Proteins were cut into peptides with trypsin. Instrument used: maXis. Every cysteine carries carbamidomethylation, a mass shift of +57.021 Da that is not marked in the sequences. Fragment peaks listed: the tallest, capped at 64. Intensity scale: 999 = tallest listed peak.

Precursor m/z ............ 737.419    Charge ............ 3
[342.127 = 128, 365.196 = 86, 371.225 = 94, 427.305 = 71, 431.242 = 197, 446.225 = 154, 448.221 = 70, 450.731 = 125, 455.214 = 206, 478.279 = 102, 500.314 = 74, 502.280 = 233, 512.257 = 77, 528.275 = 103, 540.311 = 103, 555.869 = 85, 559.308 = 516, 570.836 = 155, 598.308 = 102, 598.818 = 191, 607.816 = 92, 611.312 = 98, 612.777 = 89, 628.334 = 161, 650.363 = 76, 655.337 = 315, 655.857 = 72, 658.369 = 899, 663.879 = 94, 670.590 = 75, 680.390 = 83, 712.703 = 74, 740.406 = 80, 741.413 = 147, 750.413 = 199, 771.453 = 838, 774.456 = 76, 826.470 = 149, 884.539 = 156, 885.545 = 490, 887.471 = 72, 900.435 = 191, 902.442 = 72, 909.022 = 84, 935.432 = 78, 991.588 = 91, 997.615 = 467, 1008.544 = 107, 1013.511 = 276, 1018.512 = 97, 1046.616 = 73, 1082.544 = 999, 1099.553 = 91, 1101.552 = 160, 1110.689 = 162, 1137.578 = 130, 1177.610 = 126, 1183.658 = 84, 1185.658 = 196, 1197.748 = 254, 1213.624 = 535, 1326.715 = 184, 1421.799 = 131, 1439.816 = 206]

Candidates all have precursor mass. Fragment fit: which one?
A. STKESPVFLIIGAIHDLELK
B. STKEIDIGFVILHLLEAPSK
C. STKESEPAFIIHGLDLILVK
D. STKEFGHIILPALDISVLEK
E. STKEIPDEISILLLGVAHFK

Answer: E

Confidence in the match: secure
Peaks accounted for: y3 +HFK (431.242), y4 +A (502.280), y6 +GV (658.369), y7 +L (771.453), y8 +L (884.539), y9 +L (997.615), y10 +I (1110.689), y11 +S (1197.748), y15++ (826.470), b4 (446.225), b5 +I (559.308), b8 +PDE (900.435), b9 +I (1013.511), b11 +SI (1213.624), b12 +L (1326.715), b13 +L (1439.816), b10-H2O (1082.544), b11-H2O++ (598.308), b12-NH3++ (655.337), b13-H2O (1421.799), GVAH internal (365.196), EIPD internal (455.214)